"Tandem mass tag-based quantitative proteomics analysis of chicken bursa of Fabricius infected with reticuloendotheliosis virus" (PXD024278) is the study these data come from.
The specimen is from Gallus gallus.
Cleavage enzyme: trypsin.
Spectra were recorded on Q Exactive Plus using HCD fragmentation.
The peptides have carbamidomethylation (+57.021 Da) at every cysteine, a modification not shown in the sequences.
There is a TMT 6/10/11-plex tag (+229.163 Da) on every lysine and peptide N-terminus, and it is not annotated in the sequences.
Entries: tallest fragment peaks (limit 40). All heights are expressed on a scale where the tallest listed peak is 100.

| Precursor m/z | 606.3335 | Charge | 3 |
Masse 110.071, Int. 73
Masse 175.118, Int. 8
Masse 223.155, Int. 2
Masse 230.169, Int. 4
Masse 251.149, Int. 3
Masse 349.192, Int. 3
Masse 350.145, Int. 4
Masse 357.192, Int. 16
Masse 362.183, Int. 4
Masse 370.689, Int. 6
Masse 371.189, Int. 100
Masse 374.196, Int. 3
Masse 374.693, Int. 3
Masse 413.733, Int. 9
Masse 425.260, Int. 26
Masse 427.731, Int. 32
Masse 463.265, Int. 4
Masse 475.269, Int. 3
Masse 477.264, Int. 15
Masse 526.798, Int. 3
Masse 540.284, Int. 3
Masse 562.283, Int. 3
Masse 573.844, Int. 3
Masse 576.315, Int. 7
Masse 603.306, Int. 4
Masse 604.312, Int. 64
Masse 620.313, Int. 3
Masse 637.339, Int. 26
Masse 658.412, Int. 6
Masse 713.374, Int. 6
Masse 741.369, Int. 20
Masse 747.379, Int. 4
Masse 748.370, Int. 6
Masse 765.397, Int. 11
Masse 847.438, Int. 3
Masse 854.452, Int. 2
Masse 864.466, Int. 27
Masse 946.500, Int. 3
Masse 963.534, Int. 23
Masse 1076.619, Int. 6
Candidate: STGEHLVVQPDHIR, 99%
Precursor mass error: -0.4 ppm
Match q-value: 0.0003
Source protein: Phosphoinositide 3-kinase adapter protein 1 (PIK3AP1, Q9DDT2)
Position in protein: 178-191
Species: Gallus gallus
Residues the ladder does not order: S1-G3, H12-I13
Peaks accounted for: b5(2+) (371.189) | immonium H (110.071) | b4 (604.312) | b6(2+) (427.731) | y7 (864.466) | y3 (425.260) | y5 (637.339) | y8 (963.534) | b5 (741.369) | b7(2+) (477.264) | y6 (765.397) | y1 (175.118) | a4 (576.315) | y6-NH3 (748.370) | y9 (1076.619) | a5 (713.374) | intact tag (230.169) | b5-H2O(2+) (362.183) | internal PDH (350.145) | y6-H2O (747.379) | y4 (540.284) | internal HL (251.149) | b3 (475.269) | y8-NH3 (946.500) | y6-NH3(2+) (374.693) | y5-NH3 (620.313) | b8(2+) (526.798) | y6-H2O(2+) (374.196) | y7-NH3 (847.438) | internal HL-CO (223.155) | b6 (854.452)